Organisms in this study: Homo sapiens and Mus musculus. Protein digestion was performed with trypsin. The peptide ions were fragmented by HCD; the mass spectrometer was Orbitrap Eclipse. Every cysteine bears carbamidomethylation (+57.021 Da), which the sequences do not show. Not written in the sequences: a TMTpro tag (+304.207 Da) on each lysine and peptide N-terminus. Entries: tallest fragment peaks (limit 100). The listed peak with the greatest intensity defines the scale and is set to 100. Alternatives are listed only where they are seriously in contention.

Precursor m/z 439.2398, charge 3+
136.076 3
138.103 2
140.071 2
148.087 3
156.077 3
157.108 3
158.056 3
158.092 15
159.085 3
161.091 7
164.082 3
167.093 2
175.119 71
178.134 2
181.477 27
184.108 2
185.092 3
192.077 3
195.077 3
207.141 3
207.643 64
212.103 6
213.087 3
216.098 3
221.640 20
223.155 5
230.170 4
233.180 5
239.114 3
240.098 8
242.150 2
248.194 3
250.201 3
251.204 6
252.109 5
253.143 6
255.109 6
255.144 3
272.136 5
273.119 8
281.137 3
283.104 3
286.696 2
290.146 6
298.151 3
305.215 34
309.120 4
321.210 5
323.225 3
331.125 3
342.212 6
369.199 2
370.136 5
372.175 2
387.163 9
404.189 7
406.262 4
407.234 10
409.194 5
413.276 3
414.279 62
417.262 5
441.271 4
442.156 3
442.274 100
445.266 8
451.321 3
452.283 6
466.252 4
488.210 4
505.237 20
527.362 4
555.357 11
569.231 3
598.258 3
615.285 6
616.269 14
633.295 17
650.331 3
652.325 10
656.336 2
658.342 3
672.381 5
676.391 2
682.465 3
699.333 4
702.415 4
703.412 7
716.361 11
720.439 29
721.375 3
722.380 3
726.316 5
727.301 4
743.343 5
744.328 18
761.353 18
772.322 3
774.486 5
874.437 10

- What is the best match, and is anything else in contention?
  HIQQTNDR [secure, 99%]

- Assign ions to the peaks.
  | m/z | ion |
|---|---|
| 175.119 | y1 |
| 290.146 | y2 |
| 404.189 | y3 |
| 505.237 | y4 |
| 633.295 | y5 |
| 761.353 | y6 |
| 874.437 | y7 |
| 442.274 | b1 |
| 221.640 | b1(2+) |
| 555.357 | b2 |
| 342.212 | b3(2+) |
| 157.108 | y1-H2O |
| 158.092 | y1-NH3 |
| 272.136 | y2-H2O |
| 273.119 | y2-NH3 |
| 387.163 | y3-NH3 |
| 488.210 | y4-NH3 |
| 615.285 | y5-H2O |
| 616.269 | y5-NH3 |
| 743.343 | y6-H2O |
| 744.328 | y6-NH3 |
| 372.175 | y6-H2O(2+) |
| 414.279 | a1 |
| 527.362 | a2 |
| 216.098 | internal TN |
| 242.150 | internal IQ |
| 331.125 | internal TND |
| 305.215 | whole tag |